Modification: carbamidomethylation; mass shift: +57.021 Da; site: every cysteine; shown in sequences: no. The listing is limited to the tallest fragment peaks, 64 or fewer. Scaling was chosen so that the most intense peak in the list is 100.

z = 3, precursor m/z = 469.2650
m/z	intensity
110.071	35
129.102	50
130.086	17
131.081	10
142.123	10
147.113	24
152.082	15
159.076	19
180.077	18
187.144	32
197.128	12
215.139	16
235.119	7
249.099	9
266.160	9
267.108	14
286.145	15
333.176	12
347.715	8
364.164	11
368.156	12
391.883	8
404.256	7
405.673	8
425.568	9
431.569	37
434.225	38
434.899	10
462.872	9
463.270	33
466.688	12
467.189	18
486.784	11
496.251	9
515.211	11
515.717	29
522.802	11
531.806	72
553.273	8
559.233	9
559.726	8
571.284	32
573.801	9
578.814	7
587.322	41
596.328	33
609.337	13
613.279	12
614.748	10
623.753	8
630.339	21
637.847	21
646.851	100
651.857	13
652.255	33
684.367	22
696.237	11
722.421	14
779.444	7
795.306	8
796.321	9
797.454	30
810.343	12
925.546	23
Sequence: LTEHKIIHTGEK
How sure: 95%
Next best: LTEHKLIHTGEK, probability 5%
Chemical formula: C62H104N18O19
Monoisotopic mass: 1404.7725 Da
Precursor error: +0.5 ppm
Matched intensity: 69%
Ions assigned for the leading candidate: 646.851 [y11++], 531.806 [y9++], 129.102 [y1-H2O], 587.322 [y10-H2O++], 434.225 [y4], 431.569 [y11+++], 110.071 [immonium H], 596.328 [y10++], 571.284 [y5], 187.144 [a2], 797.454 [y7], 147.113 [y1], 925.546 [y8], 684.367 [y6], 637.847 [y11-H2O++], 630.339 [b11++], 159.076 [internal TG], 130.086 [y1-NH3], 215.139 [b2], 286.145 [y5++], 267.108 [internal EH], 722.421 [b6], 609.337 [b5], 197.128 [b2-H2O], 368.156 [internal TEH], 333.176 [y3], 522.802 [y9-H2O++], 486.784 [b8++], 131.081 [internal TG-CO], 266.160 [internal HK], 249.099 [internal EH-H2O], 496.251 [internal TEHK], 553.273 [y5-H2O], 779.444 [y7-H2O]

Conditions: Mass spectrometer: Orbitrap Fusion ETD. Fragmentation method: HCD. These are synthetic peptides, not a digest.